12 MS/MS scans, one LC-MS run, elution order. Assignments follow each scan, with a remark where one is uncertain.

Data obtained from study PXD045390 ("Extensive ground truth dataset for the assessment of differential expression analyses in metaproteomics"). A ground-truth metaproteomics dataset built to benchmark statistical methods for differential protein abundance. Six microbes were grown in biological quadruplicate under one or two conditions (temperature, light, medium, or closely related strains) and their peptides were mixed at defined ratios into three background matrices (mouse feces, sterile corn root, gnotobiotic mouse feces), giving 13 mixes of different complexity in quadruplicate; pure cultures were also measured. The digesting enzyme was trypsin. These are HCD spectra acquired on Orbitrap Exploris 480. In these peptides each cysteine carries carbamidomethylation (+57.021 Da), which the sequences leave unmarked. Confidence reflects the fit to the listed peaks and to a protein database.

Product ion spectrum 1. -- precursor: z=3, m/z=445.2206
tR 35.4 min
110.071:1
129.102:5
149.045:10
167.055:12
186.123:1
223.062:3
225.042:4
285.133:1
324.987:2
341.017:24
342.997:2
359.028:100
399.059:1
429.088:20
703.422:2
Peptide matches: not identified

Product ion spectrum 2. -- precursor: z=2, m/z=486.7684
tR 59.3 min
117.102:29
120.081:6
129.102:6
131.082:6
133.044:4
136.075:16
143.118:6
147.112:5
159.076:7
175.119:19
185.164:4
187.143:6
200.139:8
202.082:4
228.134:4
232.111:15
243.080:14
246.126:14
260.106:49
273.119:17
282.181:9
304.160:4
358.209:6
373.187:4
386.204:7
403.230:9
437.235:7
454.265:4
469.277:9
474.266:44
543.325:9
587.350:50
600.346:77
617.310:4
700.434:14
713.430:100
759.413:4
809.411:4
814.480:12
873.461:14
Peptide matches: {"VCLGGPITR": 0.95}
Mass error: +0.0 ppm
Peak assignments:
* 133.044 = imm. C(cam)
* 175.119 = y1
* 228.134 = int(LGG)
* 232.111 = a2
* 260.106 = b2
* 373.187 = b3
* 437.235 = y8^2
* 469.277 = y4-NH3
* 543.325 = y5
* 600.346 = y6
* 713.430 = y7
* 873.461 = y8

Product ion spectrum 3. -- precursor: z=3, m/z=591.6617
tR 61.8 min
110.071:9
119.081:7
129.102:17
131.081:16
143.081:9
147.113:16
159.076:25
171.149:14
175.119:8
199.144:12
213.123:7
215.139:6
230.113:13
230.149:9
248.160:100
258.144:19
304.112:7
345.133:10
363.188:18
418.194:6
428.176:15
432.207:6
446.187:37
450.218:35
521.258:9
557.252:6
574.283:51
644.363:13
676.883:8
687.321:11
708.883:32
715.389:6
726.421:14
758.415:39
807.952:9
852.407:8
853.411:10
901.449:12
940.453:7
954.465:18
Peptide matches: {"SAVVETRPAM[+15.9949]QSIVIR": 0.90}
Mass error: +1.0 ppm
Source protein: Probable septum site-determining protein MinC (minC, Q1M5J0)
Peak assignments:
* 131.081 = a2
* 159.076 = b2
* 175.119 = y1
* 230.149 = a3
* 258.144 = b3
* 521.258 = b10-NH3^2
* 644.363 = y11^2
* 676.883 = y12-CH4SO^2
* 708.883 = y12^2
* 726.421 = y13-CH4SO^2
* 758.415 = y13^2
* 807.952 = y14^2

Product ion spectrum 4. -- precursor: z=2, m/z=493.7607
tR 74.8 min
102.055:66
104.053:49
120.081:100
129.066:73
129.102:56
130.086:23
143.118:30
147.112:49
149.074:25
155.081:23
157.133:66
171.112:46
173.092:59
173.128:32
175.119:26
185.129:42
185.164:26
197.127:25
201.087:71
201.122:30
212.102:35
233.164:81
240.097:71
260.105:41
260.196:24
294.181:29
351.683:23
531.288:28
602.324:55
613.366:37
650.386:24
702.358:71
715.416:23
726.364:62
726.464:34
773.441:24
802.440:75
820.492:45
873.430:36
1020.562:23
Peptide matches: {"LFSTYDLK": 0.85, "none of these": 0.15}
Mass error: -5.3 ppm
Peak assignments:
* 120.081 = imm. F
* 129.102 = y1-H2O
* 130.086 = y1-NH3
* 147.112 = y1
* 233.164 = a2
* 260.196 = y2
* 726.364 = y6
* 873.430 = y7

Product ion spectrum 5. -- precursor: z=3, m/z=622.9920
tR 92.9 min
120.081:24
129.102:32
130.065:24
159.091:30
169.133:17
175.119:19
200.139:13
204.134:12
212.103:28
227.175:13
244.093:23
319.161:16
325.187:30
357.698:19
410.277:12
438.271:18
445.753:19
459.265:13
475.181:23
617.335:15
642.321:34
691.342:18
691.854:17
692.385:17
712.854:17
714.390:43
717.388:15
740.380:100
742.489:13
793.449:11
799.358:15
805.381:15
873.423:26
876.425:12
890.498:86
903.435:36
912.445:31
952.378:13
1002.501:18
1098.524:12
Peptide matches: no peptide assigned
Seems to contain ions of: IPNIPFDDVPVGKDEHDNIVTR, charge 4, m/z 623.32; its peaks: y1 175.119, b3 325.187, b4 438.271, y6 717.388, b8 912.445, y9 1098.524

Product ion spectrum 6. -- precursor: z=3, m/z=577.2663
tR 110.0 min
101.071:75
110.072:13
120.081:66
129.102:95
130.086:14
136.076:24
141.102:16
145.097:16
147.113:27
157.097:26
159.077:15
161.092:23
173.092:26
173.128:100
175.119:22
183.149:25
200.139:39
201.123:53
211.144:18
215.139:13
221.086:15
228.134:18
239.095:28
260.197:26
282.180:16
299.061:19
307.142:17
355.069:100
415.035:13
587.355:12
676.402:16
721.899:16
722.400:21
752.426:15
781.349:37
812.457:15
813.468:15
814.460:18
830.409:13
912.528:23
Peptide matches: no reliable match

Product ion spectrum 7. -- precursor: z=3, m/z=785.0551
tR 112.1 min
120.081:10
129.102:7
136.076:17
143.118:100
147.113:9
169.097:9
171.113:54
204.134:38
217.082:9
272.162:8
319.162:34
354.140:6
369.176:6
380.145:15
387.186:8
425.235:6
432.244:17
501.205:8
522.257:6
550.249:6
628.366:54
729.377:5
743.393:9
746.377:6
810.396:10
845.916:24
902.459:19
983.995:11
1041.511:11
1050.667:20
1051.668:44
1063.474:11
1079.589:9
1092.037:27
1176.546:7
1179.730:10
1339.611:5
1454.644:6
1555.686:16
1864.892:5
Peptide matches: none found

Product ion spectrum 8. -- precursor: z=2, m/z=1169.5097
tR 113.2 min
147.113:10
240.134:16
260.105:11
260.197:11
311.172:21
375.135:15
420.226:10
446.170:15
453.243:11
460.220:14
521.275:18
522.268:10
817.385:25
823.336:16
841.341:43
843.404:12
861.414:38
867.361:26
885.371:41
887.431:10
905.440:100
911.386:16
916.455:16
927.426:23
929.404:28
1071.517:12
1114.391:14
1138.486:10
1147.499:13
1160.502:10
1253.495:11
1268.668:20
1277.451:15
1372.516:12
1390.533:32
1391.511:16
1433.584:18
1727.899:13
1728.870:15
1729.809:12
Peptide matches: unknown

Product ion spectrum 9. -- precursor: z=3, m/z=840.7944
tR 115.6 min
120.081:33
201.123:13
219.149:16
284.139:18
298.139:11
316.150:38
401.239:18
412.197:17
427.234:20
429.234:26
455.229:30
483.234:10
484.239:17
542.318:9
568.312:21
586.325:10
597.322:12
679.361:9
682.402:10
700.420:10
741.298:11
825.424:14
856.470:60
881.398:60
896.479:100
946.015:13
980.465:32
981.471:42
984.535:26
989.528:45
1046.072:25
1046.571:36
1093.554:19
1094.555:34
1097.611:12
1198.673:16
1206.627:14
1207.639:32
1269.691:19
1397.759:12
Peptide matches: none found

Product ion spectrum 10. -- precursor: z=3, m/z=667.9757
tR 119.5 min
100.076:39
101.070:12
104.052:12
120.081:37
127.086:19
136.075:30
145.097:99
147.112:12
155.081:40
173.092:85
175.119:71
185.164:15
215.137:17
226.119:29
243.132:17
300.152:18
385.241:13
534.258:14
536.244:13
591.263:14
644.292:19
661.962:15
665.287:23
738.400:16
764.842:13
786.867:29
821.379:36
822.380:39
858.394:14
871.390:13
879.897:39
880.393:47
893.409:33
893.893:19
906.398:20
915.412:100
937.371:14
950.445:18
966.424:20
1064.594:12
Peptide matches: no confident match

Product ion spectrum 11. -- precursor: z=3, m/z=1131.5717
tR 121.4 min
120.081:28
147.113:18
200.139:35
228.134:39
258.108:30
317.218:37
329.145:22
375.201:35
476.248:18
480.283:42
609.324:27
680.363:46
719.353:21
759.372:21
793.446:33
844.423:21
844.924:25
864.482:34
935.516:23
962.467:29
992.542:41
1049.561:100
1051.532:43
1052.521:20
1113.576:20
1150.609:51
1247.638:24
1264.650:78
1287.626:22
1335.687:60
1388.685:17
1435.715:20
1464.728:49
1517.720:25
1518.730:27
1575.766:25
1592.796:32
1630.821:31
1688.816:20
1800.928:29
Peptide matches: {"NLFTGWKDPDLTELGIQEANTGGAALAEYGIK": 0.99}
Mass error: -0.1 ppm
Peak assignments:
* 120.081 = imm. F
* 147.113 = y1
* 200.139 = a2
* 228.134 = b2
* 258.108 = int(QE)
* 317.218 = y3
* 329.145 = int(QEA)
* 375.201 = b3
* 476.248 = b4
* 480.283 = y4
* 609.324 = y5
* 680.363 = y6
* 719.353 = b6
* 759.372 = b13^2
* 793.446 = y7
* 844.423 = b15^2
* 844.924 = y17-NH3^2
* 864.482 = y8
* 935.516 = y9
* 962.467 = b8
* 992.542 = y10
* 1049.561 = y11
* 1150.609 = y12
* 1247.638 = y13-NH3
* 1264.650 = y13
* 1287.626 = b11
* 1335.687 = y14
* 1388.685 = b12
* 1464.728 = y15
* 1517.720 = b13
* 1518.730 = b13 M+1
* 1575.766 = y16-NH3
* 1592.796 = y16
* 1630.821 = b14
* 1800.928 = b16

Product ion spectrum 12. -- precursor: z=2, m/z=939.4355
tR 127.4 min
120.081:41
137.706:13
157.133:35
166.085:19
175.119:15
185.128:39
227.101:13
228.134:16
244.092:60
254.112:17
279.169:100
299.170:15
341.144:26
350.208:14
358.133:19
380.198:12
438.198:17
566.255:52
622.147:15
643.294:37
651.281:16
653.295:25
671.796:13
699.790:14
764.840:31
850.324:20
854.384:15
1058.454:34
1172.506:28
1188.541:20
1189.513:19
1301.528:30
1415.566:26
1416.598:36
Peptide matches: no confident match